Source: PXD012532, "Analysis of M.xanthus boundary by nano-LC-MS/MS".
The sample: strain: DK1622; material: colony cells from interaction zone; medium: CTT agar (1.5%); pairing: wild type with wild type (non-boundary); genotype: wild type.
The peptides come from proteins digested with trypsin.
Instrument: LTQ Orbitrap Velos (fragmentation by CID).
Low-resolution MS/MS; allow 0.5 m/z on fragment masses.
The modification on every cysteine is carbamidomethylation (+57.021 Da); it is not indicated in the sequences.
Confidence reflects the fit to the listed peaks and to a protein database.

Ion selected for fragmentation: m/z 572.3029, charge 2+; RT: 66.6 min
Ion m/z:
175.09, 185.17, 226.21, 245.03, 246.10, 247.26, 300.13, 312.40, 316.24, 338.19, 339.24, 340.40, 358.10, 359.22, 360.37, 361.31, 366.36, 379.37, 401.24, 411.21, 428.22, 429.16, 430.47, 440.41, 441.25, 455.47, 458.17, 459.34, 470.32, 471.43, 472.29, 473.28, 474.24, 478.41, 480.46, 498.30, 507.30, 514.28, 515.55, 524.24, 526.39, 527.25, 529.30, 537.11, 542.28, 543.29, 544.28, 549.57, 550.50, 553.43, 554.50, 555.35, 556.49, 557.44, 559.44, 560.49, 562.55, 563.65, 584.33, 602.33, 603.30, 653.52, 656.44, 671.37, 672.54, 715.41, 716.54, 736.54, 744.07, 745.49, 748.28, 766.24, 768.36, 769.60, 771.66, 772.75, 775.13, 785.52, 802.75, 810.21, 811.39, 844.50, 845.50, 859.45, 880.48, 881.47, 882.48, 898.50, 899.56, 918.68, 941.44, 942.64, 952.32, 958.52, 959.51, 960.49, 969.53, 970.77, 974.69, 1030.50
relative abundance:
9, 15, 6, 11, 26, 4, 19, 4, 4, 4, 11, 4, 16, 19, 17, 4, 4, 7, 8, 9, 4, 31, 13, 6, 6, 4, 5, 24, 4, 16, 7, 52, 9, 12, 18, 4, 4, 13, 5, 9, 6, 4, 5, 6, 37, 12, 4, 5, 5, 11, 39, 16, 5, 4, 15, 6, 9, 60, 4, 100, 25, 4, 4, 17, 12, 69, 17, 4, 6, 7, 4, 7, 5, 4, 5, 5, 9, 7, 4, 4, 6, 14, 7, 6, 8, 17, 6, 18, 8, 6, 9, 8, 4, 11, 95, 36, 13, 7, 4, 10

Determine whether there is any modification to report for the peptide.
No, nothing to report.

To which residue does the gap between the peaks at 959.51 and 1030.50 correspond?
For a gap of 70.99, the match is alanine (A), with residue mass 71.04.

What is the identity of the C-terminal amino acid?
Arginine (R)

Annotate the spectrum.
175.09 = y1, 246.10 = y2, 359.22 = y3, 473.28 = y4, 602.33 = y5, 715.41 = y6, 844.50 = y7, 959.51 = y8, 480.46 = y8(2+), 1030.50 = y9, 185.17 = b2, 300.13 = b3, 429.16 = b4, 542.28 = b5, 671.37 = b6, 898.50 = b8, 969.53 = b9, 584.33 = y5-H2O, 411.21 = b4-H2O, 524.24 = b5-H2O, 768.36 = b7-NH3, 880.48 = b8-H2O, 881.47 = b8-NH3, 401.24 = a4, 514.28 = a5, 941.44 = y8-H2O or a9, 563.65 = parent-H2O(2+), 474.24 = y4 isotope, 543.29 = b5 isotope, 603.30 = y5 isotope, 716.54 = y6 isotope, 845.50 = y7 isotope, 882.48 = b8-NH3 isotope, 899.56 = b8 isotope, 960.49 = y8 isotope

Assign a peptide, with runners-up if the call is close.
LADELENLAR, near certain, 99%

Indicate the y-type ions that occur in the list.
y1, y2, y3, y4, y5, y6, y7, y8 and y9.

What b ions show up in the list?
b2, b3, b4, b5, b6, b8 and b9.